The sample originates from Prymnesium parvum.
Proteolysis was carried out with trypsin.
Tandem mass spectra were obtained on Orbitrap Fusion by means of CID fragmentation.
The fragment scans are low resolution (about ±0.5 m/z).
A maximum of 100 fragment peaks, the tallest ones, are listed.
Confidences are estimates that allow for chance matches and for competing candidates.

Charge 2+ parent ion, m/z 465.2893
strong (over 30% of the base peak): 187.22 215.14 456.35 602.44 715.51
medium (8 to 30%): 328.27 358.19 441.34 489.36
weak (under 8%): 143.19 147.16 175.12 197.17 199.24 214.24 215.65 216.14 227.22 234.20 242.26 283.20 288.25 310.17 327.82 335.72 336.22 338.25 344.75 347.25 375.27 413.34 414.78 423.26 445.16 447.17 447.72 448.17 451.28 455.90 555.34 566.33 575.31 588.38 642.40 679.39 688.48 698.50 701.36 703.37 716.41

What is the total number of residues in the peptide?
Number of residues: 8.

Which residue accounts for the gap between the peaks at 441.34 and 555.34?
The distance between the peaks is 114.00, which fits the residue mass of asparagine (N), 114.04.

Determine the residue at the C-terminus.
R = arginine.

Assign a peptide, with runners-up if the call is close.
TLLLNSLR (prob. 99%)

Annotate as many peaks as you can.
175.12  y1 +R
288.25  y2 +L
375.27  y3 +S
489.36  y4 +N
602.44  y5 +L
715.51  y6 +L
215.14  b2 +TL
328.27  b3 +L
441.34  b4 +L
555.34  b5 +N
423.26  b4-H2O
187.22  a2
413.34  a4
358.19  y6^2 or y3-NH3
456.35  parent-H2O^2
716.41  y6 iso1

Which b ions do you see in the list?
b2, b3, b4 and b5.